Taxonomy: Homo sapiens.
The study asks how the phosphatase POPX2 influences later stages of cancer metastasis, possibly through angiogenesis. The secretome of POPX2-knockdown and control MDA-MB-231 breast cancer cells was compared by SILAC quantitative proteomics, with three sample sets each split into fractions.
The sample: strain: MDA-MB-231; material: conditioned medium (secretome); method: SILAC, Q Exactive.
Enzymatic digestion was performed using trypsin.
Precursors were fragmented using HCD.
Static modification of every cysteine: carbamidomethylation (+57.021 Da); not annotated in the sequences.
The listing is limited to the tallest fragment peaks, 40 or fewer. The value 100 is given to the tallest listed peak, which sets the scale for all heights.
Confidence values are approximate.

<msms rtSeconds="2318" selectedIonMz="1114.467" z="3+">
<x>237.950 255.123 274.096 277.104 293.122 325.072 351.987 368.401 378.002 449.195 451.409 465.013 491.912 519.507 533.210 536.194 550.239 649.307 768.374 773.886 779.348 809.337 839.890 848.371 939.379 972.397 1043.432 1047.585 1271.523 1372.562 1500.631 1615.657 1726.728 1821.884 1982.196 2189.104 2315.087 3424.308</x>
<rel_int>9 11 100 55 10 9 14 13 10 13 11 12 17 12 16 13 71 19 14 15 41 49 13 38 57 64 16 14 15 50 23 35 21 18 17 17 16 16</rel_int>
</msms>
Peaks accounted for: 449.195 -> y(3)+, 550.239 -> y(4)+, 649.307 -> y(5)+, 809.337 -> y(6)+, 972.397 -> y(7)+, 1043.432 -> y(8)+, 1271.523 -> y(10)+, 1372.562 -> y(11)+, 1500.631 -> y(12)+, 1615.657 -> y(13)+, 533.210 -> b(4)+, 779.348 -> b(6)+, 939.379 -> b(7)+, 1726.728 -> b(15)+
Peptide: TCRDVFCPGSSTCVVDQTNNAYCVTCNR
Assignment confidence: 90%
PTMs: only the fixed ones
Elemental formula: C132H209N43O49S5
Monoisotopic mass: 3340.3788 Da
Backbone bonds with an ion: 13 of 27
Observed mass: 3340.379 Da
Order not shown by the fragments: T1-D4, V5-F6, P8-V15, C26-R28